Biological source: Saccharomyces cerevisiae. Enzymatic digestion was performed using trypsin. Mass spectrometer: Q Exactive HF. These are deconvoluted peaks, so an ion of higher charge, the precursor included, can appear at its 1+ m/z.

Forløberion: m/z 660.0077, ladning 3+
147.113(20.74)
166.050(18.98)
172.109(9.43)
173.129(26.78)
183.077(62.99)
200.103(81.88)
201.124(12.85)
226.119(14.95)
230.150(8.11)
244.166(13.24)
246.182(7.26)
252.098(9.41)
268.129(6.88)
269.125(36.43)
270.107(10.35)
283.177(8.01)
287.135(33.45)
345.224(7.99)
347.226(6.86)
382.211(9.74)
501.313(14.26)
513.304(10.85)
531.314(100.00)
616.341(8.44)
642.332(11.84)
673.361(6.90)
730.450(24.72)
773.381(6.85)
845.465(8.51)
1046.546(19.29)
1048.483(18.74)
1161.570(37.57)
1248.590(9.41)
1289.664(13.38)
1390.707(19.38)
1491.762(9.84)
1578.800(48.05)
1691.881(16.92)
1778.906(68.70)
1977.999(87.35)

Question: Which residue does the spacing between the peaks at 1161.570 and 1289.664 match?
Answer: Difference 128.094, in line with lysine (K) (residue mass 128.095).

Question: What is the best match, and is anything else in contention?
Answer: AQSISTTKDSNDAKPSTVK, 0.99

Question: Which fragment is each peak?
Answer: y1 147.113 | a2 172.109 | internal-SI-CO 173.129 | b2-NH3 183.077 | b2 200.103 | internal-SI 201.124 | internal-TK 230.150 | y2 246.182 | b3-H2O 269.125 | b3-NH3 270.107 | b3 287.135 | y3 347.226 | b4-H2O 382.211 | y5-H2O 513.304 | y5 531.314 | y7 730.450 | y8 845.465 | y10 1046.546 | y11 1161.570 | b12 1248.590 | y12 1289.664 | y13 1390.707 | y14 1491.762 | y15 1578.800 | y16 1691.881 | y17 1778.906 | p 1977.999

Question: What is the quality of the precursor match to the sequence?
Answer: Against the calculated m/z of 660.0078, the error is -0.1 ppm.

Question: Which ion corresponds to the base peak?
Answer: m/z 531.314 is labelled y5, which refers to the last 5 residues (PSTVK), charge 1+.

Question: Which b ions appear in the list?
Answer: b2, b3 and b12.